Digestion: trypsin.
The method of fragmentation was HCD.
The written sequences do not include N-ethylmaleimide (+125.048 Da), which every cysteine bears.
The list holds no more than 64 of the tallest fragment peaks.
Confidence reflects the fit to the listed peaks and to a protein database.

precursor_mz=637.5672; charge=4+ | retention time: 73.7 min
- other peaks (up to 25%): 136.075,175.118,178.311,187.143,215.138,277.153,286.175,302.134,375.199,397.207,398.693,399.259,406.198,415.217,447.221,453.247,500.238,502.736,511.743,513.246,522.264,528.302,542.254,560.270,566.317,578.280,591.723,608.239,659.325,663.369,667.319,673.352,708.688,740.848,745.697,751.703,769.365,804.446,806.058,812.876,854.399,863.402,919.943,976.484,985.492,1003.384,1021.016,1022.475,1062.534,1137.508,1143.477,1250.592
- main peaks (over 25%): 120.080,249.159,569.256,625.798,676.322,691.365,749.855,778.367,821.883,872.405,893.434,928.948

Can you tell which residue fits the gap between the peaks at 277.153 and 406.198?
The two peaks differ by 129.045; this matches glutamate (E), residue mass 129.043.

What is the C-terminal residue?
Residue: arginine (R).

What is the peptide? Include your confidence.
LYETALLTSGFTLDEPHHFAER
Confidence: confident, 99%

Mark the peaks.
175.118 y1, 375.199 y3, 522.264 y4, 659.325 y5, 398.693 y6++, 893.434 y7, 447.221 y7++, 1022.475 y8, 511.743 y8++, 1137.508 y9, 569.256 y9++, 1250.592 y10, 625.798 y10++, 676.322 y11++, 749.855 y12++, 500.238 y12+++, 778.367 y13++, 821.883 y14++, 872.405 y15++, 928.948 y16++, 985.492 y17++, 1021.016 y18++, 277.153 b2, 406.198 b3, 578.280 b5, 691.365 b6, 804.446 b7, 502.736 y8-H2O++, 667.319 y11-H2O++, 740.848 y12-H2O++, 769.365 y13-H2O++, 812.876 y14-H2O++, 863.402 y15-H2O++, 919.943 y16-H2O++, 976.484 y17-H2O++, 1062.534 y19-H2O++, 560.270 b5-H2O, 673.352 b6-H2O, 249.159 a2, 663.369 a6, 187.143 internal LT-CO, 215.138 internal LT, 286.175 internal TAL, 302.134 internal ETA, 399.259 internal TALL, 415.217 internal ETAL, 120.080 F immonium, 136.075 Y immonium

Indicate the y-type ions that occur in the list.
y1, y3, y4, y5, y6, y7, y8, y9, y10, y11, y12, y13, y14, y15, y16, y17 and y18.

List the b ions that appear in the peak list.
b2, b3, b5, b6 and b7.

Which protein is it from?
Hsp90 protein-domain containing protein (AAT19DRAFT_11492, A0A2S9ZWY4, Rhodotorula toruloides), residues 733 to 754; the same sequence is also encoded elsewhere (other genes: 4).

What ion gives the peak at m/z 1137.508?
m/z 1137.508 is assigned as y9, that is, the last 9 residues (DEPHHFAER), charge 1+.